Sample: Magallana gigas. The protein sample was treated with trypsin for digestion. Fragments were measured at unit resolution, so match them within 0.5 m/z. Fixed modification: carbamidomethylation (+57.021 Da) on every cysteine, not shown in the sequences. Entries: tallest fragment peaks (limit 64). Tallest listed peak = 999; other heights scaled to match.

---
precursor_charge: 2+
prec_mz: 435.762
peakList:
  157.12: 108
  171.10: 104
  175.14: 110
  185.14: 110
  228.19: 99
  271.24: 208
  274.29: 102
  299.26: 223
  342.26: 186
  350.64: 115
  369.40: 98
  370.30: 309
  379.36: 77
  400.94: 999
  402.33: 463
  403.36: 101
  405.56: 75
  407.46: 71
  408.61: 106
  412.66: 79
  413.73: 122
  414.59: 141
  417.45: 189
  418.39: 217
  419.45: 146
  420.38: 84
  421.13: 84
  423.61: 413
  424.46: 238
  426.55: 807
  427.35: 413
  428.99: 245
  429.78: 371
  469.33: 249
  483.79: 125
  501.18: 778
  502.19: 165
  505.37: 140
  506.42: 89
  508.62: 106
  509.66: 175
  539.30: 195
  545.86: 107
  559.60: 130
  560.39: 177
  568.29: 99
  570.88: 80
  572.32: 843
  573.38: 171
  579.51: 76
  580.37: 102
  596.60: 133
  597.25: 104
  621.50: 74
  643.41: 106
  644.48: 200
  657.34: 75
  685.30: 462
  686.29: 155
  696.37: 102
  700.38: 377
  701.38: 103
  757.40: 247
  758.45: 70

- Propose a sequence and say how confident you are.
  LGGAAVQVR
Probability: 99%
Other contenders: none

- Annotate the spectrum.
  572.32 [y5]; 426.55 [precursor-H2O++]; 501.18 [y4]; 402.33 [y3]; 700.38 [y7]; 370.30 [b5]; 469.33 [b6]; 757.40 [y8]; 299.26 [b4]; 573.38 [y5 isotope]; 502.19 [y4 isotope]; 175.14 [y1]; 157.12 [y1-H2O]; 643.41 [y6]; 171.10 [b2]; 597.25 [b7]; 701.38 [y7 isotope]; 274.29 [y2]; 696.37 [b8]; 580.37 [b7-NH3]; 403.36 [y3 isotope]; 228.19 [b3]; 379.36 [y8++]; 579.51 [b7-H2O]; 758.45 [y8 isotope]

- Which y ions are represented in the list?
  y1, y2, y3, y4, y5, y6, y7 and y8.

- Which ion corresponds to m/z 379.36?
  m/z: 379.36 | Ion: y8++ | Description: the last 8 residues (GGAAVQVR), charge 2+

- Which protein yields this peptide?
  Villin-1 (CGI_10025594, K1RGK4), residues 469 to 477.

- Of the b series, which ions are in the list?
  b2, b3, b4, b5, b6, b7 and b8.